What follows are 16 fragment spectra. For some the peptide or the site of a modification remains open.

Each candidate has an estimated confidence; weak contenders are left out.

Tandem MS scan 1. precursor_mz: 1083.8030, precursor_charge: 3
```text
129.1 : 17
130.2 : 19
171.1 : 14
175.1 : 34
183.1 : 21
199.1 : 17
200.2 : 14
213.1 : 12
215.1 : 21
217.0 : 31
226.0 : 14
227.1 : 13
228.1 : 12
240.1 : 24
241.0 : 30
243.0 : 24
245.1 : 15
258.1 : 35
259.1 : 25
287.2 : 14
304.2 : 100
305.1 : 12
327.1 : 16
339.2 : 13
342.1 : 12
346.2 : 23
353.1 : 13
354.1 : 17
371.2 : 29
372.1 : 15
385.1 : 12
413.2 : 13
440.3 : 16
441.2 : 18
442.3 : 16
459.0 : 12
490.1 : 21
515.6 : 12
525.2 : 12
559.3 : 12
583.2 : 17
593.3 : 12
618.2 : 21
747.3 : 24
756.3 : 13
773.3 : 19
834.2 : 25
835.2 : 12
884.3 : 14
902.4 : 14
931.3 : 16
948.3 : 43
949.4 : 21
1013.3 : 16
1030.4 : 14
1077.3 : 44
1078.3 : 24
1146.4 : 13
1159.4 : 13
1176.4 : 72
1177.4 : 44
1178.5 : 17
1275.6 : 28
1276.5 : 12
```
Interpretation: QELSTS[+79.9663]YQELSEELEQVVENSEQADER (75%); QELSTSY[+79.9663]QELSEELEQVVENSEQADER (15%)
Assigned peaks (best match):
ion	m/z
y1	175.1
b2-H2O	240.1
b2-NH3	241.0
b2	258.1
y2	304.2
b3-H2O	353.1
b3-NH3	354.1
b3	371.2
y4	490.1
b5	559.3
y5	618.2
y6	747.3
y7	834.2
y7 isotope	835.2
y8-NH3	931.3
y8	948.3
y8 isotope	949.4
y9	1077.3
y9 isotope	1078.3
b9	1146.4
b20-H3PO4++ or y10-NH3	1159.4
y10	1176.4
y10 isotope	1177.4
y11	1275.6
y11 isotope	1276.5

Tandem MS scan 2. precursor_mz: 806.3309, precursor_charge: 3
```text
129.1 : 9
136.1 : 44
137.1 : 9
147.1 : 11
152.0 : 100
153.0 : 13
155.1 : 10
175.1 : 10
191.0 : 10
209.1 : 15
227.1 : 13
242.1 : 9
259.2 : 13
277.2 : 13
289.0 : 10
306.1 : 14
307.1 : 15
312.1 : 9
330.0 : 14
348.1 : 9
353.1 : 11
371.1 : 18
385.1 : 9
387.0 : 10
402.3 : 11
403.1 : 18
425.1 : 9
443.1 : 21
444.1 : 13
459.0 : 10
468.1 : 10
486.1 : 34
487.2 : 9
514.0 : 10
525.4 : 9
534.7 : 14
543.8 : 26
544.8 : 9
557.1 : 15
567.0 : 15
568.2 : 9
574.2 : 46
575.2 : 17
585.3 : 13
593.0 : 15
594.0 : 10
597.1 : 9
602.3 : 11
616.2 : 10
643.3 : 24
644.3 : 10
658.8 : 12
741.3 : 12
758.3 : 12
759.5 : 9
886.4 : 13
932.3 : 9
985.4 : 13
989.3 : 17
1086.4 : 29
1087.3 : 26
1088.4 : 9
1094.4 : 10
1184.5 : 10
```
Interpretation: EPSSPGTDDVFTPGSSDS[+79.9663]PSSQR (90%)
Assigned peaks:
ion	m/z
y2++	152.0
y1	175.1
b2-H2O	209.1
b2	227.1
y6++	371.1
b11++	567.0
y5	574.2
y5 isotope	575.2
y11++	593.0
y6-H3PO4 or y12++	643.3
y6	741.3
y7-H3PO4	758.3
b9	886.4
y9-H3PO4 or y17++	932.3
b10	985.4
y10-H3PO4	989.3
y11-H3PO4	1086.4
y11	1184.5

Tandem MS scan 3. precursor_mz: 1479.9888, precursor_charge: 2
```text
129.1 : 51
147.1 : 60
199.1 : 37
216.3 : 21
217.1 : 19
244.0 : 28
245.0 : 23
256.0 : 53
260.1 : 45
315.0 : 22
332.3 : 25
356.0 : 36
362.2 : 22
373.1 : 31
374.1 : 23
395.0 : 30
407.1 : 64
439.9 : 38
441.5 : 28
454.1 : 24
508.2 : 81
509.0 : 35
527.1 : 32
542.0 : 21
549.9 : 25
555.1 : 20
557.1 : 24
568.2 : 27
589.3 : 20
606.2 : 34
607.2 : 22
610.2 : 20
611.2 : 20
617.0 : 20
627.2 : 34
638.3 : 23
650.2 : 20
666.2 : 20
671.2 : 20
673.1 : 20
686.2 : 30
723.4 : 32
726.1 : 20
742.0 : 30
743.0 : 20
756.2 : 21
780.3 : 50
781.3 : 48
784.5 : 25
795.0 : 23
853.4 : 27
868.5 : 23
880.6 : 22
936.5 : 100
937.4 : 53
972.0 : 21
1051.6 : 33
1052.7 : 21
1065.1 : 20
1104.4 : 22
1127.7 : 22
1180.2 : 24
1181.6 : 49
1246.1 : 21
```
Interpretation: NEEDS[+79.9663]EGS[+79.9663]S[+79.9663]DEDEDEDGVGNTTFLK isolated at M+1 (99%)
Assigned peaks:
ion	m/z
y1-H2O	129.1
y1	147.1
b2	244.0
y2	260.1
b3-NH3	356.0
b3	373.1
y3	407.1
y4	508.2
y4 isotope	509.0
b5-H3PO4	557.1
b6-H3PO4	686.2
y6	723.4
a6	756.2
y7	780.3
y9	936.5
y9 isotope	937.4
y10	1051.6
y10 isotope	1052.7

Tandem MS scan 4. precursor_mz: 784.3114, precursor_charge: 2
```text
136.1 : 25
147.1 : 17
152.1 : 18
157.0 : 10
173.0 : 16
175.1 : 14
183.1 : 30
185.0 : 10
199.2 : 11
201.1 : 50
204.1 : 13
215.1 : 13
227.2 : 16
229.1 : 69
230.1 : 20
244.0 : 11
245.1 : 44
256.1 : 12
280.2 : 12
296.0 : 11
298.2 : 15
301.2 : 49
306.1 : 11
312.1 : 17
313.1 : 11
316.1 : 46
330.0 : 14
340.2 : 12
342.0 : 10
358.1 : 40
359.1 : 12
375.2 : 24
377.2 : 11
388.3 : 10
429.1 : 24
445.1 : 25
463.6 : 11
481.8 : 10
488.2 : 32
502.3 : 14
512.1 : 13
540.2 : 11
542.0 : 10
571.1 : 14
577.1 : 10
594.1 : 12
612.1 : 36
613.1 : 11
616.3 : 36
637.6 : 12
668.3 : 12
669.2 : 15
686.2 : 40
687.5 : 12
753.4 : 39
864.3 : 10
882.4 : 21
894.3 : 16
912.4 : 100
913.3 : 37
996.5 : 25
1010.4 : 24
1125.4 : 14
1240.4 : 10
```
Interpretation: LDEAEPEDS[+79.9663]GGSPGK (95%)
Assigned peaks:
ion	m/z
y1	147.1
a2	201.1
y2	204.1
b2	229.1
y3	301.2
b3	358.1
b3 isotope	359.1
y4	388.3
b4	429.1
y5	445.1
y6	502.3
b5-H2O	540.2
y7	669.2
y8-H3PO4	686.2
y10-H3PO4	912.4
y9	913.3
y10	1010.4

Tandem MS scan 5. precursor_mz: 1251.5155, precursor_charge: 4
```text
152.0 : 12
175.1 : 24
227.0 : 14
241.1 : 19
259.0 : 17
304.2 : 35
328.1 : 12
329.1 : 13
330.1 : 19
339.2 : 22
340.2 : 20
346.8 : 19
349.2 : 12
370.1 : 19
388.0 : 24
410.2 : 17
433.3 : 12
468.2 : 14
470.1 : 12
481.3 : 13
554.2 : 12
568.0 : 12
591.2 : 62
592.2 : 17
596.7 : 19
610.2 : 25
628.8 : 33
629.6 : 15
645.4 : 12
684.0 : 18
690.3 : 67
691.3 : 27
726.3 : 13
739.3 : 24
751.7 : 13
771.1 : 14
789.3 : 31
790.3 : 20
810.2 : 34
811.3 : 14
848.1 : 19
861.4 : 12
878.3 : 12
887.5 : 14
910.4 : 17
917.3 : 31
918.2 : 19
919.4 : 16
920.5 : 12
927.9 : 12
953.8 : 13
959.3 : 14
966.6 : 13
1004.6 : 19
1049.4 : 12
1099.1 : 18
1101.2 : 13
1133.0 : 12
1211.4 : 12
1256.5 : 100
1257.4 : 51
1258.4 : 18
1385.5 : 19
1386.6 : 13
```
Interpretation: no reliable match

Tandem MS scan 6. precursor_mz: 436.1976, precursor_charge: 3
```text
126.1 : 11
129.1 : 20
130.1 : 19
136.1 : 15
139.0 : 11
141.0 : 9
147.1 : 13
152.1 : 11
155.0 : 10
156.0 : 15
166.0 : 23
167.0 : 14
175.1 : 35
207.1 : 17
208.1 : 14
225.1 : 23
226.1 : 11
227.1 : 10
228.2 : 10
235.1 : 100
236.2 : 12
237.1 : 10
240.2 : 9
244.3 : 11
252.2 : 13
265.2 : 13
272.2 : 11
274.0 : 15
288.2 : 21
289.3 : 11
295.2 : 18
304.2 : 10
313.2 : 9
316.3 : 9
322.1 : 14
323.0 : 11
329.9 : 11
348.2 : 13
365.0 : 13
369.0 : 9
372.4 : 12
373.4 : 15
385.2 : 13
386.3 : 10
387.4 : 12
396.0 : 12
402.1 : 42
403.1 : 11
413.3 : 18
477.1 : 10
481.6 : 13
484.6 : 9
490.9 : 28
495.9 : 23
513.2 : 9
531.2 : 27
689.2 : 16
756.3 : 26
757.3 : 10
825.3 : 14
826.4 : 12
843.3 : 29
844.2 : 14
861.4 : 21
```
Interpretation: IPHS[+79.9663]SSSENIR (40%); IPHSSS[+79.9663]SENIR (25%); IPHSS[+79.9663]SSENIR (25%); IPHSSSS[+79.9663]ENIR (10%)
Assigned peaks (best match):
ion	m/z
y1	175.1
y2	288.2
b3	348.2
y3	402.1
y3 isotope	403.1
y4	531.2
b6	689.2

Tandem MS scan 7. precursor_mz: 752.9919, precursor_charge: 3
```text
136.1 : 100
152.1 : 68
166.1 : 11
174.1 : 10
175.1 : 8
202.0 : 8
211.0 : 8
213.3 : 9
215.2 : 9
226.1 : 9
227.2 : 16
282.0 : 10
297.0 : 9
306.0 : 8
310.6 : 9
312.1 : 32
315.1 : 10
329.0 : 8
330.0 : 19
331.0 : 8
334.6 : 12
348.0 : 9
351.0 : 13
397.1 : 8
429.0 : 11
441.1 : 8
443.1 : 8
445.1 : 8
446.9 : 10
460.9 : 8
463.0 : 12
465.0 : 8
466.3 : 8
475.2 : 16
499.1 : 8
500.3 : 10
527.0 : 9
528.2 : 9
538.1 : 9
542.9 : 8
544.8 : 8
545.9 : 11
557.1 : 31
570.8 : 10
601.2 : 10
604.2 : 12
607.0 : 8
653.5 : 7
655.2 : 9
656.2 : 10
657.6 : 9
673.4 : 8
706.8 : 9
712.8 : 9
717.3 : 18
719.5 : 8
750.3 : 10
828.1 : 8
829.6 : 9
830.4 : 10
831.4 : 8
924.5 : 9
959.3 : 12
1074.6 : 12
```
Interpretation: NSITEIS[+79.9663]DNEDELLEYHR (50%); NSIT[+79.9663]EISDNEDELLEYHR (30%); NS[+79.9663]ITEISDNEDELLEYHR (20%)
Assigned peaks (best match):
ion	m/z
imm Y	136.1
a2	174.1
y1	175.1
b2	202.0
y2	312.1
b3	315.1
y3	475.2
b11-H3PO4++	601.2
y4	604.2
y16-H3PO4+++	653.5
y5	717.3
y6	830.4
b16-H3PO4++	924.5
y7	959.3
y8	1074.6

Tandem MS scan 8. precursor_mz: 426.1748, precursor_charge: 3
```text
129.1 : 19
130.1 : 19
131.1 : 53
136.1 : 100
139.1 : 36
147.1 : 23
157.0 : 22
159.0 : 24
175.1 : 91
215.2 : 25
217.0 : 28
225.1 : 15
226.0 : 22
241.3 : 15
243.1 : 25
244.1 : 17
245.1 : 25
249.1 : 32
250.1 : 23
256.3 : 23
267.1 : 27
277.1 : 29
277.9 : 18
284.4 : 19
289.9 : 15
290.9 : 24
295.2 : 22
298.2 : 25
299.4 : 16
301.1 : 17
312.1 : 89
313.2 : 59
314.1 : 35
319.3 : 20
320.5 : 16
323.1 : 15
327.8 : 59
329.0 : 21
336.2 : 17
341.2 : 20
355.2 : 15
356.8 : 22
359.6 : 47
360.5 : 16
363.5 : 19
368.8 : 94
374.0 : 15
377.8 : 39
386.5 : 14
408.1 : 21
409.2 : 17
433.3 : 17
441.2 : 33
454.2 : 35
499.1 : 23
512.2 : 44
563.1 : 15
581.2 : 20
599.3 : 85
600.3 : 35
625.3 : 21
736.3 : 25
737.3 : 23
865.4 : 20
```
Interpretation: S[+79.9663]PFEHSAEHR (99%)
Assigned peaks:
ion	m/z
y1	175.1
y2	312.1
y6++	368.8
y7++	433.3
y3	441.2
y4	512.2
y5	599.3
y5 isotope	600.3
y6	736.3
y7	865.4

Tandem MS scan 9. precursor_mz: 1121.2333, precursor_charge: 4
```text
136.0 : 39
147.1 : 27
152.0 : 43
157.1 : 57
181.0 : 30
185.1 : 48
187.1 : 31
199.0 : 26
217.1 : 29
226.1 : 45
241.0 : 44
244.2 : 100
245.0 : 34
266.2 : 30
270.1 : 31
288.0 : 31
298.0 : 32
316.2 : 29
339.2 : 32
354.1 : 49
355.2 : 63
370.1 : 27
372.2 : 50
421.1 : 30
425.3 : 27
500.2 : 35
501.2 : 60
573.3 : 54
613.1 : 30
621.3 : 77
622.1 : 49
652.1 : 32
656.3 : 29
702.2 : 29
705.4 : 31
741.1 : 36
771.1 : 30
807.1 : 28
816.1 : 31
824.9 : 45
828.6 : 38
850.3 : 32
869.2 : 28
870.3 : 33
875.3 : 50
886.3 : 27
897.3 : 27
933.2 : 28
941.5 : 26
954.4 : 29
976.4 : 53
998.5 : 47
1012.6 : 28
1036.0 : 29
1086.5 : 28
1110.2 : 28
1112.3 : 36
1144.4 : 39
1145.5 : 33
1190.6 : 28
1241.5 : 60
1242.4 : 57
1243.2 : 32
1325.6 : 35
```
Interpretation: unassigned

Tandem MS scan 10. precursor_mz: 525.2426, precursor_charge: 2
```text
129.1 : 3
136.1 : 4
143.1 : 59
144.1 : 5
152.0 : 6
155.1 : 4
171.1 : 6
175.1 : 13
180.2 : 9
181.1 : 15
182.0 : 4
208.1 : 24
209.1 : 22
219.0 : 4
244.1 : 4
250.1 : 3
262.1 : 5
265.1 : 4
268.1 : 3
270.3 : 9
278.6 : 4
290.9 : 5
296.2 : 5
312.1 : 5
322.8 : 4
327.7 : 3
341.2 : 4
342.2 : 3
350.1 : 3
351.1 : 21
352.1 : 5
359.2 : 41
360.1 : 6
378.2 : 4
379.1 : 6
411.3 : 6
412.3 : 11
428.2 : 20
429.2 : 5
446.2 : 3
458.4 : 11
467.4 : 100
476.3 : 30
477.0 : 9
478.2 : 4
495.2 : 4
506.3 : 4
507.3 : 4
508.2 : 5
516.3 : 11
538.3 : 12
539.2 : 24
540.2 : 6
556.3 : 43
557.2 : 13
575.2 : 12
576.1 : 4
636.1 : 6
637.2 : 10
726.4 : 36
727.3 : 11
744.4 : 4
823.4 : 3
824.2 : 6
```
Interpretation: QPGIQS[+79.9663]PSR (99%)
Assigned peaks:
ion	m/z
y1	175.1
b2-H2O	208.1
y2-H2O	244.1
y2	262.1
b3-H2O	265.1
y3-H2O	341.2
y3	359.2
y3 isotope	360.1
b4-H2O	378.2
b4-NH3	379.1
y8-H3PO4++	412.3
y4-H3PO4	428.2
y4-H3PO4 isotope	429.2
parent-H3PO4++	476.3
b5-H2O	506.3
b5-NH3	507.3
y4-H2O	508.2
parent-H2O++	516.3
y5-H3PO4	556.3
y5-H3PO4 isotope	557.2
y5-NH3	637.2
y7-H3PO4	726.4
y7-H3PO4 isotope	727.3
y8-H3PO4	823.4
y7	824.2

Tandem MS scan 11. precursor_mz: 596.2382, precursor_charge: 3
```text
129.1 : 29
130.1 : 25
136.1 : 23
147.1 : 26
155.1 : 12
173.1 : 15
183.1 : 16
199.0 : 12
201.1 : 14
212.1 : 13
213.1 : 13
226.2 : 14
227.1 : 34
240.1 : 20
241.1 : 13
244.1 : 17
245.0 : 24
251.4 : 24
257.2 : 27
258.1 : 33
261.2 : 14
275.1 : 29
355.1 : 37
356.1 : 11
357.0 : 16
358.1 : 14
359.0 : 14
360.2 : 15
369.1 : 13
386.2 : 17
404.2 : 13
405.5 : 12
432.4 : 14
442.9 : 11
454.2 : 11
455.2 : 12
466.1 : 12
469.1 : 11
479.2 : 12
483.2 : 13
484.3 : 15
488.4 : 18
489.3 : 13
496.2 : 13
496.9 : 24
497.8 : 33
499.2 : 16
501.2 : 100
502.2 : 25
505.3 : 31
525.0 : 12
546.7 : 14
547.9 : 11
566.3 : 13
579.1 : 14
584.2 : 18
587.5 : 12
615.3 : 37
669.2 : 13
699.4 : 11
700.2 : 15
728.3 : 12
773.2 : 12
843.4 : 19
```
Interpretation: TSST[+79.9663]NEDEDLNPEQK (30%); TS[+79.9663]STNEDEDLNPEQK (25%); T[+79.9663]SSTNEDEDLNPEQK (20%); TSS[+79.9663]TNEDEDLNPEQK (15%)
Assigned peaks (best match):
ion	m/z
y1-H2O	129.1
y1	147.1
y2-H2O	257.2
b3-H2O or y2-NH3	258.1
y2	275.1
b4-H3PO4 or b7-H3PO4++	359.0
y3-H2O	386.2
y3	404.2
y4-H2O	483.2
y4	501.2
y4 isotope	502.2
y5	615.3
b6	700.2
y6	728.3
y7 or y14++	843.4

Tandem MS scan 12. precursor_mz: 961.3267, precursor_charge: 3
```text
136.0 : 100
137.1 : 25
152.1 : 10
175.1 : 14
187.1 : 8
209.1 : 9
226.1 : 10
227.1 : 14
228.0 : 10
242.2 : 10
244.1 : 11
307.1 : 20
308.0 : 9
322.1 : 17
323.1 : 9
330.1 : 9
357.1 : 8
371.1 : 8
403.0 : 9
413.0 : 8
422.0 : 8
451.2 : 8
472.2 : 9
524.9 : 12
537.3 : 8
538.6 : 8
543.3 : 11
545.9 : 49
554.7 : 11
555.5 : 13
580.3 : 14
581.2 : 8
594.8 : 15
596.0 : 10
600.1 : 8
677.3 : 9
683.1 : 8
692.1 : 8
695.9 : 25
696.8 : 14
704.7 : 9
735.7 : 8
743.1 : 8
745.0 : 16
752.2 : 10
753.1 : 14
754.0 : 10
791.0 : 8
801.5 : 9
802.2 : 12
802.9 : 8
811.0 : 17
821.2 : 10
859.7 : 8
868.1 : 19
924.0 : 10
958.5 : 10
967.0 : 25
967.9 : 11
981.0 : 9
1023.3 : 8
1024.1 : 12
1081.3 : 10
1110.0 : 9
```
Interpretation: ADS[+79.9663]DGDLS[+79.9663]ENDDGAGDLRS[+79.9663]GDEEFR (99%)
Assigned peaks:
ion	m/z
y1	175.1
b2	187.1
y2	322.1
b4-H3PO4	371.1
y3	451.2
b6-H3PO4	543.3
y9-H3PO4++	545.9
y4	580.3
y9++	594.8
b13-H3PO4++ or y5-H2O	677.3
y13-H3PO4++	695.9
y13++	745.0
y6	752.2
y14++	802.2
y7-H3PO4	821.2
y15++	859.7
y16-H3PO4++	868.1

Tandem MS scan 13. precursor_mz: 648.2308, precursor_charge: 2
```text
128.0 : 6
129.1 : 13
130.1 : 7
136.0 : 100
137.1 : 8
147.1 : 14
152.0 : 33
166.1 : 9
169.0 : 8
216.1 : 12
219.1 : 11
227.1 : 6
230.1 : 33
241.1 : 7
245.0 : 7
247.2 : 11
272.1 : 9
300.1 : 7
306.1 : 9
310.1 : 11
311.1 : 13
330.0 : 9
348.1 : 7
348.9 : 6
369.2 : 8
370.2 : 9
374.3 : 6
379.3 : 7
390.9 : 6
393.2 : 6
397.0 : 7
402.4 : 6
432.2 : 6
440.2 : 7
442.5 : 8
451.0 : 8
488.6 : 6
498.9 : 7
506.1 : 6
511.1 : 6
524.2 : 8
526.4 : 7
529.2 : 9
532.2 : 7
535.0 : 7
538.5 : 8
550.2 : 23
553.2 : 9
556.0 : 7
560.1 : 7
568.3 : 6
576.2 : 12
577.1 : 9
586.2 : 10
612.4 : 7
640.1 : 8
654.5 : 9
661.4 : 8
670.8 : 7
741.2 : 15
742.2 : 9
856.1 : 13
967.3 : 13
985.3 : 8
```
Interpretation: YM[+15.9949]EDSTY[+79.9663]YK (90%); YM[+15.9949]EDSTYY[+79.9663]K (5%)
Assigned peaks (best match):
ion	m/z
y1-H2O	129.1
y1	147.1
y2	310.1
b2	311.1
b3	440.2
y3	553.2
y5	741.2
y5 isotope	742.2
y6	856.1
y7-H2O	967.3
y7	985.3

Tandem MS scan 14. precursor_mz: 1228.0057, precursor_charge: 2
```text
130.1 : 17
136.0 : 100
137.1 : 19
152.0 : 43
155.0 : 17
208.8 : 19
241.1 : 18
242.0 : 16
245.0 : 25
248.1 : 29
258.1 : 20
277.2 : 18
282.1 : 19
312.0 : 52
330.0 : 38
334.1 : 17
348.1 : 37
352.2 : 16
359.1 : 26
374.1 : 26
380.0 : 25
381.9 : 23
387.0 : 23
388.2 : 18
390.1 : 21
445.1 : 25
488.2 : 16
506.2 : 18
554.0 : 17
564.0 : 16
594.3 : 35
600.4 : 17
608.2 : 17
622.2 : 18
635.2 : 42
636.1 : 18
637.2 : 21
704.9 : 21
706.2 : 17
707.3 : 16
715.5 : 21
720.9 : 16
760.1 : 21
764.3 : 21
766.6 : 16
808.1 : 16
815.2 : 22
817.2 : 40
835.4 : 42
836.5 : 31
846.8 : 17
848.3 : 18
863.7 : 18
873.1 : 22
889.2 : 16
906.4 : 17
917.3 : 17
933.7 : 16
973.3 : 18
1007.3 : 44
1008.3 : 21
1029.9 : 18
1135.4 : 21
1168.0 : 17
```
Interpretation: AADEEPDSPS[+79.9663]GALQTAAEEEETK (50%); AADEEPDS[+79.9663]PSGALQTAAEEEETK (45%)
Assigned peaks (best match):
ion	m/z
y1-NH3	130.1
y2	248.1
b3	258.1
a4 or y3-H2O	359.1
b4	387.0
y4-H2O or a5	488.2
y4	506.2
y5	635.2
y5 isotope	636.1
y6	764.3
b8	815.2
y7	835.4
y8	906.4
y9	1007.3
y9 isotope	1008.3
y10	1135.4

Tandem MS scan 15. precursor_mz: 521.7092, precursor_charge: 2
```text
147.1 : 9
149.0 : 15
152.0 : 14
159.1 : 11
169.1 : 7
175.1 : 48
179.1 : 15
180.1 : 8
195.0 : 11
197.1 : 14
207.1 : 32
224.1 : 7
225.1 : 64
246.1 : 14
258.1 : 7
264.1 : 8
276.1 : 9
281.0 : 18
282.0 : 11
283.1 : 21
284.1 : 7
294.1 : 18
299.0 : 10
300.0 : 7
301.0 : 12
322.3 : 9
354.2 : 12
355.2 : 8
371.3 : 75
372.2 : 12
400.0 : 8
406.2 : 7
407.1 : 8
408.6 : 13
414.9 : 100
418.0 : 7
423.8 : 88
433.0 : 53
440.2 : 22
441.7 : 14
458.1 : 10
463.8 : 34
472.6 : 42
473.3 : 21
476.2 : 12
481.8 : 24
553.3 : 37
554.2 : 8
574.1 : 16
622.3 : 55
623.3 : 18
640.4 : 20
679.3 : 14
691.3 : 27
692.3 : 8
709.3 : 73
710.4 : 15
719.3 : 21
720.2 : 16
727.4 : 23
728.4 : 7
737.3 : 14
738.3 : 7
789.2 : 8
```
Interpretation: HS[+79.9663]SIS[+79.9663]PVR (80%); HSS[+79.9663]IS[+79.9663]PVR (10%)
Assigned peaks (best match):
ion	m/z
y1	175.1
b2-H3PO4	207.1
b3-H3PO4	294.1
y3	371.3
y3 isotope	372.2
b4-H3PO4	407.1
y4-H3PO4	440.2
parent-H3PO4++	472.6
y5-H3PO4	553.3
y5-H3PO4 isotope	554.2
b5-H3PO4	574.1
y6-H3PO4	640.4

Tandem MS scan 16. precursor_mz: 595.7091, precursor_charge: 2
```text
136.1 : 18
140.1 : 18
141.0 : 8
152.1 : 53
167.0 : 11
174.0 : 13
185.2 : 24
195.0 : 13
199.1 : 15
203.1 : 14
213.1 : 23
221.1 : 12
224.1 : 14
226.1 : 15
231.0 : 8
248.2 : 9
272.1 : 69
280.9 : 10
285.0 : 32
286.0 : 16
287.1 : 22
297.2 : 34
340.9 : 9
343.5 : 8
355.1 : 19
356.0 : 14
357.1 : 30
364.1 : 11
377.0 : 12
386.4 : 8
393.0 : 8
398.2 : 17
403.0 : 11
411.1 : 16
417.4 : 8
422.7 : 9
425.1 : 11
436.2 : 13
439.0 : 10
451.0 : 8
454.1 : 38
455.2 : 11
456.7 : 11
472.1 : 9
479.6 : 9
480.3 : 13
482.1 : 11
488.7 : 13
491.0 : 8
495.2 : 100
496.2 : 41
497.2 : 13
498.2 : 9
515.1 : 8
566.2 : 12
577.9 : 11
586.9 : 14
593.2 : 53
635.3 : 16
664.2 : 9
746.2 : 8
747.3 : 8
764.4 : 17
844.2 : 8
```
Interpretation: ETES[+79.9663]APGS[+79.9663]PR (85%); ET[+79.9663]ESAPGS[+79.9663]PR (10%)
Assigned peaks (best match):
ion	m/z
a2	203.1
b2-H2O	213.1
b2	231.0
y2	272.1
y5++	297.2
y4-H3PO4	398.2
y3	439.0
y5-H3PO4	495.2
y6-H3PO4	566.2
parent-H2O++	586.9
y5	593.2
y6	664.2

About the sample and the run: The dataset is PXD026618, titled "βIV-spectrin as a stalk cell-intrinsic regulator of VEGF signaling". Sample from Mus musculus. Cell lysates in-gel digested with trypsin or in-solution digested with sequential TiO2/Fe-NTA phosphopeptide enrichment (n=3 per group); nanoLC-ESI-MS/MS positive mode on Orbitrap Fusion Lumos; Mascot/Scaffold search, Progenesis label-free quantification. Acquired on Orbitrap Fusion Lumos. Fragment m/z values are accurate only to about 0.5.